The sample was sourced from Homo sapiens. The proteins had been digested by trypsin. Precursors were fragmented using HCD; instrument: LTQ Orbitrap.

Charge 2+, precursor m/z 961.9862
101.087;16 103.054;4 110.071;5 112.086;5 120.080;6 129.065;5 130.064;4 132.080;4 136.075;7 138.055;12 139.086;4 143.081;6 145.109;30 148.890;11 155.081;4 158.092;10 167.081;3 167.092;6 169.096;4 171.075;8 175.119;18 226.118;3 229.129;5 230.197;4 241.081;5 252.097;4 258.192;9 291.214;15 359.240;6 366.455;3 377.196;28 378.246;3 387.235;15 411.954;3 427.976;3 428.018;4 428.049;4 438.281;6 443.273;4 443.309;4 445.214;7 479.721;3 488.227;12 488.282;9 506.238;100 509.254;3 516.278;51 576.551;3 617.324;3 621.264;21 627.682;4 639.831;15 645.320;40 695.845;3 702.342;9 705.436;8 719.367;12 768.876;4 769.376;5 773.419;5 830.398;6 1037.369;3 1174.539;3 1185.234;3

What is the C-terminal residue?
That is arginine (R).

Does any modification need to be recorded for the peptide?
Yes. Modification list: an iTRAQ 4-plex tag on the N-terminus and an iTRAQ 4-plex tag on K9.

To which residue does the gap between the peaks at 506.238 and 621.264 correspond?
The distance between the peaks is 115.026, which fits the residue mass of aspartate (D), 115.027.

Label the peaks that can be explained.
506.24 → y4
516.28 → b3
645.32 → b4
145.11 → intact tag
377.20 → y3
621.26 → y5
175.12 → y1
387.24 → b2
639.83 → y10++
488.23 → y4-H2O
158.09 → y1-NH3
702.34 → b5
258.19 → b1
488.28 → a3
359.24 → a2
830.40 → b6
769.38 → y12++ isotope
229.13 → y2-NH3
112.09 → imm(R-NH3)
768.88 → y12++
230.20 → a1
617.32 → a4
695.85 → y11-NH3++

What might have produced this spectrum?
(itraq4)-LEEEGQSLK(itraq4)DEMAR (0.99)